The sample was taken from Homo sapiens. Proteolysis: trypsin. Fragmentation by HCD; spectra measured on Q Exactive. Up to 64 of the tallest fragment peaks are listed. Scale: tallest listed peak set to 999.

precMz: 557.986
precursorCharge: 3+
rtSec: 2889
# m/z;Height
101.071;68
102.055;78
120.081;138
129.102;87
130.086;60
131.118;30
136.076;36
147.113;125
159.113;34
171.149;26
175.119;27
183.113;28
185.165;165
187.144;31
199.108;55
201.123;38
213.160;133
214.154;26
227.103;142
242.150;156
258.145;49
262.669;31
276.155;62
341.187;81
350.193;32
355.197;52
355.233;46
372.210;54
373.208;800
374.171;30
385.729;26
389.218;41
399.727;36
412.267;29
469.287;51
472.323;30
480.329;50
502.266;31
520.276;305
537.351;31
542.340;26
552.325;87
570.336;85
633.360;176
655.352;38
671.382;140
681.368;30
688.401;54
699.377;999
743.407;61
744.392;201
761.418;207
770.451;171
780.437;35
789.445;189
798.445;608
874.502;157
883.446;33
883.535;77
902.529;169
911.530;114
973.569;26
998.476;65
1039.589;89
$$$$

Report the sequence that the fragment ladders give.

Given a precursor m/z of 557.986 and a charge of 3+, the neutral mass equals 1670.936 Da.

Take water plus a proton (19.018) as the start and read the y series from the C-terminus:
y1 147.113: +128.095 = K
y2 276.155: +129.042 = E
y3 373.208: +97.053 = P
y4 520.276: +147.068 = F
y5 633.360: +113.084 = L/I
y6 761.418: +128.058 = Q
y7 874.502: +113.084 = L/I
y8 973.569: +99.067 = V
Delta mass, final y ion to intact peptide (MH+): 698.37 = a stretch of undetermined residues

b series, reading in from the N-terminus, initial value a proton (1.007):
b ion 412.267: +411.260 = a stretch of undetermined residues
b ion 469.287: +57.020 = G
b ion 570.336: +101.049 = T
b ion 699.377: +129.041 = E
b ion 798.445: +99.068 = V
b ion 911.530: +113.085 = L/I
b ion 1039.589: +128.059 = Q

So far the sequence reads [411.260 Da]GTEVLQLFPEK, with masses in place of the unread parts. I and L are not distinguished.

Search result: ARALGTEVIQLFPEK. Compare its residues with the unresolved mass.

ARAL accounts for the 411.260 gap (calc. 411.259).
The peptide's calculated mass is 1670.936 Da.

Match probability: 99%
Labelled peaks: y(1) at 147.11 | y(2) at 276.16 | y(3) at 373.21 | y(4) at 520.28 | y(5) at 633.36 | y(6) at 761.42 | y(7) at 874.50 | y(8) at 973.57 | b(4) at 412.27 | b(5) at 469.29 | b(6) at 570.34 | b(7) at 699.38 | b(7)(2+) at 350.19 | b(8) at 798.45 | b(8)(2+) at 399.73 | b(9) at 911.53 | b(10) at 1039.59 | y(1)-H2O at 129.10 | y(1)-NH3 at 130.09 | y(2)-H2O at 258.15 | y(3)-H2O at 355.20 | y(4)-H2O at 502.27 | y(6)-H2O at 743.41 | y(6)-NH3 at 744.39 | y(6)-H2O(2+) at 372.21 | b(6)-H2O at 552.33 | b(7)-H2O at 681.37 | b(7)-H2O(2+) at 341.19 | b(8)-H2O at 780.44 | a(6) at 542.34 | a(7) at 671.38 | a(8) at 770.45 | a(9) at 883.54 | int PE-CO at 199.11 | int IQ-CO at 214.15 | int PE at 227.10 | int IQ at 242.15 | int IQL at 355.23 | int FPE at 374.17 | int QLF at 389.22 | imm(Q) at 101.07 | imm(E) at 102.06 | imm(F) at 120.08
Probably mixed in: VLITTDLLAR (2+, m/z 557.85): y(1) at 175.12 | b(2) at 213.16 | y(4) at 472.32 | y(6) at 688.40 | y(7) at 789.45 | y(8) at 902.53